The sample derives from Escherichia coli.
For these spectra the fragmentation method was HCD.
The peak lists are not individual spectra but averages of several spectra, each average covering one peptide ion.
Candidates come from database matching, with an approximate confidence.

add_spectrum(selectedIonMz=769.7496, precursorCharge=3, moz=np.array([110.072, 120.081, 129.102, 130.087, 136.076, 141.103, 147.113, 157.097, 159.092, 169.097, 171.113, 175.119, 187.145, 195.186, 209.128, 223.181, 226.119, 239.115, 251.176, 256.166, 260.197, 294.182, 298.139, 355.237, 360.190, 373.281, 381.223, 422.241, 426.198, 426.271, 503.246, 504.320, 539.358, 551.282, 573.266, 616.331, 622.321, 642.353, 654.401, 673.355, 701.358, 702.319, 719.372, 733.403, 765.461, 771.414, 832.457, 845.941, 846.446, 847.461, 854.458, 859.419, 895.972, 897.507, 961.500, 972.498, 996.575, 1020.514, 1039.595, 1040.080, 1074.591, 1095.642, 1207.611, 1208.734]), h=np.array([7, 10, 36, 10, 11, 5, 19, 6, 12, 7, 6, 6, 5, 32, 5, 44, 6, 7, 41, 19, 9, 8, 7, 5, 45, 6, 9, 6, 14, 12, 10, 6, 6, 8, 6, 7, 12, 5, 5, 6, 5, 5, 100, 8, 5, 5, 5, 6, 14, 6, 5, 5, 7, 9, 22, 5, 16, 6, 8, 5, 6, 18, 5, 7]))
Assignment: KLDWVSNEQLSELTGILPHK
Match confidence: fairly confident, 90%
Could also be: none close
Elemental formula: C104H167N27O32
Monoisotopic mass: 2306.2270 Da
Intensity explained: 13%
Bond coverage: 4 of 19
Annotated peaks:
110.072,Imm-H
129.102,y1-H2O
130.087,y1-NH3
147.113,y1
159.092,Imm-W
381.223,y3
642.353,b5
765.461,y7